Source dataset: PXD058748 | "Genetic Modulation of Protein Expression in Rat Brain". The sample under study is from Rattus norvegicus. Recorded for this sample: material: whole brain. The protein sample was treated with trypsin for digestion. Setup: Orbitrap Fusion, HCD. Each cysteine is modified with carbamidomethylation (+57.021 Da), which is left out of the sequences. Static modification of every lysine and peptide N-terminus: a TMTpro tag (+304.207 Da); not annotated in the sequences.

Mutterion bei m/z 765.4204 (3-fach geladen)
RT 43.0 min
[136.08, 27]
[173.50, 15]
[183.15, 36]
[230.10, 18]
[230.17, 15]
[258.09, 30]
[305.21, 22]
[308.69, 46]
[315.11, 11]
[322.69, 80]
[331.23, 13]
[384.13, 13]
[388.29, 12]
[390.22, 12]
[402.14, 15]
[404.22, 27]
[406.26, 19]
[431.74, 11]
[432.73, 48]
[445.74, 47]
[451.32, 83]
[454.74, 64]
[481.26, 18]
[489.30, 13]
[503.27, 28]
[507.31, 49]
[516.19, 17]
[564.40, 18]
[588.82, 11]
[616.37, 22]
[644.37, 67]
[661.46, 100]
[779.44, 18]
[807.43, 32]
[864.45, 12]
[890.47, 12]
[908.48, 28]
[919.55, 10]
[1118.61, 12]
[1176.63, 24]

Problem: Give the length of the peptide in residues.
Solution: It contains 15 residues.

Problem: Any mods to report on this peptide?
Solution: No reportable modification.

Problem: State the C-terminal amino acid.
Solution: Lysine [K].

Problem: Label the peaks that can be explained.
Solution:
imm(Y)	136.08
PC-CO internal	230.10
PC internal	258.09
cleaved tag	305.21
PCG internal	315.11
b3²⁺	322.69
y3²⁺	331.23
PCGS internal	402.14
b4²⁺	404.22
b1	406.26
b5-H2O²⁺	445.74
y1	451.32
b5²⁺	454.74
b2-H2O	489.30
b6²⁺	503.27
b2	507.31
PCGSN internal	516.19
y2	564.40
y8²⁺	588.82
a3	616.37
b3	644.37
y3	661.46
a4	779.44
b4	807.43
b5-H2O	890.47
b5	908.48
y6	919.55
b7	1118.61
y8	1176.63

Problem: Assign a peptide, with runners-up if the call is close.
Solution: TTHYTPIPCGSNPLK 0.99